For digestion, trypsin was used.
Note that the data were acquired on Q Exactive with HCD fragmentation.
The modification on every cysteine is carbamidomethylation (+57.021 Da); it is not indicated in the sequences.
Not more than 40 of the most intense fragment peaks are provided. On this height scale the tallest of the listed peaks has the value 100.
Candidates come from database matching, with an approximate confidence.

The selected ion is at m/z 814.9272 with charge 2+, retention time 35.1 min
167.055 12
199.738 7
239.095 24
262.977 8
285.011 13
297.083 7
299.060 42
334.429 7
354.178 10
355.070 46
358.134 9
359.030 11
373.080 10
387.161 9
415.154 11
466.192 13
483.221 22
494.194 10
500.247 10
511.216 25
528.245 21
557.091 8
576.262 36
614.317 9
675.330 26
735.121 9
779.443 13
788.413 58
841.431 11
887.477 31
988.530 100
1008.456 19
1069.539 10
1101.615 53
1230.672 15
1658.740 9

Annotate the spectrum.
{"int(NNE)": 358.134, "int(GNNE)": 415.154, "a5": 500.247, "b5-NH3": 511.216, "b5": 528.245, "y5": 576.262, "y6": 675.330, "y7": 788.413, "b8": 841.431, "y8": 887.477, "y9": 988.530, "y10": 1101.615}

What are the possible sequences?
IGNNEITVLVNDAEK
Estimated confidence: 99%

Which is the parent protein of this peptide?
ATP synthase epsilon chain, chloroplastic (atpE, Q3C1J6, Nicotiana sylvestris), residues 69 to 83.

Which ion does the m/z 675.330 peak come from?
At m/z 675.330: y6, corresponding to the last 6 residues (VNDAEK), charge 1+.